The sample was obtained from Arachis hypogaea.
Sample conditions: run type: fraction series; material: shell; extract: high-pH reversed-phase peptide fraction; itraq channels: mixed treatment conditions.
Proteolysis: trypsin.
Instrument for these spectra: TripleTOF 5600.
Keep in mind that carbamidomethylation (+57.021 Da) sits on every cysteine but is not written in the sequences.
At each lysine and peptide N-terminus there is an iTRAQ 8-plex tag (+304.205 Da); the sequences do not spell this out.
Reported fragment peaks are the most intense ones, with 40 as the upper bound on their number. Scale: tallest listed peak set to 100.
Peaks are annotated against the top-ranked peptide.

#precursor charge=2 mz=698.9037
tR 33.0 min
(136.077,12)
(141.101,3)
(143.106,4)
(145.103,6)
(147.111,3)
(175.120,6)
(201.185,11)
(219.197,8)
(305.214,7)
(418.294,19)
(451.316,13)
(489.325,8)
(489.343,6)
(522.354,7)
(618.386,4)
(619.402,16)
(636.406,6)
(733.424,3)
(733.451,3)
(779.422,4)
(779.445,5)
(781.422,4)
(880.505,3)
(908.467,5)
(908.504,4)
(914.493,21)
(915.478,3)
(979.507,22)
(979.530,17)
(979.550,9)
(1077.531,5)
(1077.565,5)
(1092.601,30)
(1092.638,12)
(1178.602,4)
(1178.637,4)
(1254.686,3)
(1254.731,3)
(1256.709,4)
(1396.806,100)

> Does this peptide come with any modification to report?
None to report.

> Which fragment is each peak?
* 175.12 = y1
* 779.45 = y6
* 908.47 = y7
* 979.53 = y8
* 418.29 = b1
* 489.33 = b2
* 618.39 = b3
* 880.51 = b5
* 1092.60 = b7-17
* 1396.81 = precursor
* 136.08 = immonium Y
* 305.21 = cleaved tag

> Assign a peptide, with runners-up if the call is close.
IAEYVTQLR
Assignment confidence: almost certain

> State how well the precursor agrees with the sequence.
The error is -7.2 ppm, given a calculated m/z of 698.9087.